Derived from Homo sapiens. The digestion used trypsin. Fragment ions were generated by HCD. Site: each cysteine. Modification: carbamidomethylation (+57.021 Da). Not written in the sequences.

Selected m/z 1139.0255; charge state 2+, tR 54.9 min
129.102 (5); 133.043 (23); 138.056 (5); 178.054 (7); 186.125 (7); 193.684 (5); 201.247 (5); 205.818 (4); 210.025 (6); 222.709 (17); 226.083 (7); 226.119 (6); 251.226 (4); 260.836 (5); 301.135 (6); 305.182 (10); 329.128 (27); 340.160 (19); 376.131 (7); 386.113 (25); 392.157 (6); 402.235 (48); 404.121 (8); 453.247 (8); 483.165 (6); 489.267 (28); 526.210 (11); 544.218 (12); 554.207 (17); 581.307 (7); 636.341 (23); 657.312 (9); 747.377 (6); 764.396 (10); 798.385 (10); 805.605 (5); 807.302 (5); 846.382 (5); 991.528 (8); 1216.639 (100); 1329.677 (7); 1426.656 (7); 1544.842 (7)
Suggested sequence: ENCPACSQLPQNIQFSPSAK isolated at M+1 (0.90)
PTMs: only the fixed ones
Matched intensity: 74%
Protein match: NEDD8-activating enzyme E1 catalytic subunit (UBA3, Q8TBC4)
Protein's organism: Homo sapiens
Stretches of unproven order: E1-C3, P4-L9, P10-Q11, N12-I13, S18-K20
Annotation: y11 at 1216.639, y4 at 402.235, y5 at 489.267, int(CPA) at 329.128, b3-H2O at 386.113, y6 at 636.341, imm. C(cam) at 133.043, int(PQN) at 340.160, b5-H2O at 554.207, int(PACSQ) at 544.218, y3 at 305.182, y7 at 764.396, int(LPQN) at 453.247, y9 at 991.528, b3 at 404.121, int(PQNIQ) at 581.307, b2-H2O at 226.083, a3 at 376.131, y7-NH3 at 747.377, int(PQ) at 226.119, b4-H2O at 483.165, y1-H2O at 129.102